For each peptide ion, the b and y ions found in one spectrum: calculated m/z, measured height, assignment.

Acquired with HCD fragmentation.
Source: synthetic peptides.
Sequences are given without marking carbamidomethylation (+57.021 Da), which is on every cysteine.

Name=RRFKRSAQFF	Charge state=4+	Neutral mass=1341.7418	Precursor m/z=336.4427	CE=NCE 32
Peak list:
344.21;100.0% b8^3
451.78;50.0% b7^2
515.80;49.0% b8^2
166.09;42.0% y1
301.52;30.0% b7^3
277.84;8.0% b6^3
157.11;6.0% b2^2
393.23;6.0% b9^3
248.83;3.0% b5^3
313.15;3.0% y2
372.74;3.0% b5^2
416.26;3.0% b6^2
END

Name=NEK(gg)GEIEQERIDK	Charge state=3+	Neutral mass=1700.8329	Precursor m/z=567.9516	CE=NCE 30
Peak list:
608.81;100.0% y10^2
729.88;62.0% y11^2
147.11;25.0% y1
794.40;21.0% y12^2
788.43;15.0% y6
244.09;14.0% b2
486.23;13.0% b3
785.38;13.0% b6
515.78;11.0% y8^2
917.47;11.0% y7
660.37;10.0% y5
394.72;8.0% y6^2
459.24;8.0% y7^2
580.30;6.0% y9^2
531.32;5.0% y4
262.14;4.0% y2
END

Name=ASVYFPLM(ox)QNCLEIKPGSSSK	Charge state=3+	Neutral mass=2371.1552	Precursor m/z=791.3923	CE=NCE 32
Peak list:
562.28;100.0% y6
902.95;65.0% y16^2
690.38;31.0% y7
258.14;23.0% b3
976.48;18.0% y17^2
797.88;16.0% y14^2
803.46;12.0% y8
421.21;11.0% b4
932.50;11.0% y9
159.08;9.0% b2
854.42;7.0% y15^2
1319.66;7.0% y12
465.23;6.0% y5
1045.59;6.0% y10
1205.62;6.0% y11
147.11;5.0% y1
321.18;5.0% y3
234.14;4.0% y2
408.21;4.0% y4
603.31;4.0% y11^2
724.36;4.0% y13^2
1447.72;4.0% y13
1058.02;3.0% y18^2
568.28;2.0% b5
660.33;2.0% y12^2
1594.76;2.0% y14
END

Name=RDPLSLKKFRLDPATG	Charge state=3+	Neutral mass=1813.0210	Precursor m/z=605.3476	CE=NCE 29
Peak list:
735.43;100.0% b12^2
819.48;60.0% b14^2
177.09;40.0% y2
345.18;22.5% y4
682.39;22.5% b6
272.14;20.0% b2
569.30;15.0% b5
810.48;15.0% b7
876.46;15.0% y8
1004.55;15.0% y9
469.79;7.5% b8^2
482.27;5.0% b4
502.78;5.0% y9^2
729.39;5.0% y7
771.95;5.0% y14^2
783.96;5.0% b13^2
566.83;2.5% y10^2
666.89;2.5% y12^2
END

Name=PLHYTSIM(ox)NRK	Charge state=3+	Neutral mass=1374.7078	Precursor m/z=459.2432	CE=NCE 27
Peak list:
583.29;100.0% y9^2
514.76;33.0% y8^2
639.83;28.0% y10^2
564.29;24.0% y4
211.14;15.0% b2
699.35;12.0% b6
865.46;12.0% y7
348.20;10.0% b3
417.26;9.0% y3
433.23;8.0% y7^2
764.41;7.0% y6
306.66;6.0% b5^2
382.71;6.0% y6^2
1028.52;6.0% y8
339.19;5.0% y5^2
350.18;5.0% b6^2
282.65;4.0% y4^2
677.38;4.0% y5
147.11;3.0% y1
511.27;3.0% b4
256.14;2.0% b4^2
612.31;2.0% b5
615.31;2.0% b10^2
END

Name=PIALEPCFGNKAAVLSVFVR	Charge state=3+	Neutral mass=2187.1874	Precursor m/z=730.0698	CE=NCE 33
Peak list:
832.95;100.0% y15^2
282.18;54.0% b3
211.14;53.0% b2
989.53;52.0% y18^2
961.58;46.0% y9
890.55;37.0% y8
175.12;24.0% y1
720.44;24.0% y6
607.36;20.0% y5
819.51;20.0% y7
897.47;17.0% y16^2
395.27;14.0% b4
524.31;11.0% b5
1260.74;11.0% y12
784.42;10.0% y14^2
421.26;9.0% y3
954.01;8.0% y17^2
1046.07;8.0% y19^2
1089.68;8.0% y10
1407.81;8.0% y13
1664.89;4.0% y15
520.32;3.0% y4
END

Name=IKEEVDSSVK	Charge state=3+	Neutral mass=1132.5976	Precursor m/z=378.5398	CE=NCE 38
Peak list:
147.11;100.0% y1
420.25;56.0% y4
246.18;45.0% y2
535.27;41.0% y5
333.21;32.0% y3
371.23;16.0% b3
242.19;15.0% b2
500.27;9.0% b4
634.34;8.0% y6
892.43;6.0% y8
763.38;5.0% y7
END